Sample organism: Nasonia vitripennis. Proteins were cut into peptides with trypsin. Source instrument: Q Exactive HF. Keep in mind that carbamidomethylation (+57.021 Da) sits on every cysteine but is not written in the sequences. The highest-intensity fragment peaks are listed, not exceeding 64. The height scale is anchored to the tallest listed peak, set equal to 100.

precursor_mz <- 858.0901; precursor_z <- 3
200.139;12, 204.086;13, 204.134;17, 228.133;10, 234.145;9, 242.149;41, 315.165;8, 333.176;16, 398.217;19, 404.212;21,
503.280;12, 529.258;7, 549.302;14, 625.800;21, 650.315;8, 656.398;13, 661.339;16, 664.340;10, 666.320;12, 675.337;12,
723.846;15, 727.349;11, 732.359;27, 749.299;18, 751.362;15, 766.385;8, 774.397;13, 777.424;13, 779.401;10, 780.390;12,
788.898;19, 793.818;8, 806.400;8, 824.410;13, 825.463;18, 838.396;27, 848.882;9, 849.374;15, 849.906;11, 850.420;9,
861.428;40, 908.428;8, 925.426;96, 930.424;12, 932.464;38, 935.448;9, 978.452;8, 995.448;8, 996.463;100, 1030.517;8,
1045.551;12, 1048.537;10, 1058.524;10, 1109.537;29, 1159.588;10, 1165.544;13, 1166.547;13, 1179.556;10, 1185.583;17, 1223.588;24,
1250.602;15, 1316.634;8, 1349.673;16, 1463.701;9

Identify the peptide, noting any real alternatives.
GIALDGHLKDDDVNLASSTM[Oxidation]VAEGK
Est. probability: 99%
Could also be: none found

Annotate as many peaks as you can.
200.139 is internal NL-28; 204.134 is y2; 228.133 is internal NL; 242.149 is b3; 315.165 is y3-18; 333.176 is y3; 404.212 is y4; 503.280 is y5; 625.800 is b12^2; 650.315 is y6; 664.340 is b7; 675.337 is b13^2; 723.846 is b14-17^2; 732.359 is b14^2; 751.362 is y7; 774.397 is y8-64; 777.424 is b8; 780.390 is b15-17^2; 788.898 is b15^2; 824.410 is b16^2; 838.396 is y8; 861.428 is y9-64; 925.426 is y9; 932.464 is y10-64; 978.452 is y10-18; 996.463 is y10; 1045.551 is y11-64; 1109.537 is y11; 1159.588 is y12-64; 1223.588 is y12; 1250.602 is b12; 1349.673 is b13; 1463.701 is b14

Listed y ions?
y2, y3, y4, y5, y6, y7, y8, y9, y10, y11 and y12.

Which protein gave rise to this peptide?
Phosrestin-1 (A0A7M7GE38), residues 294 to 318.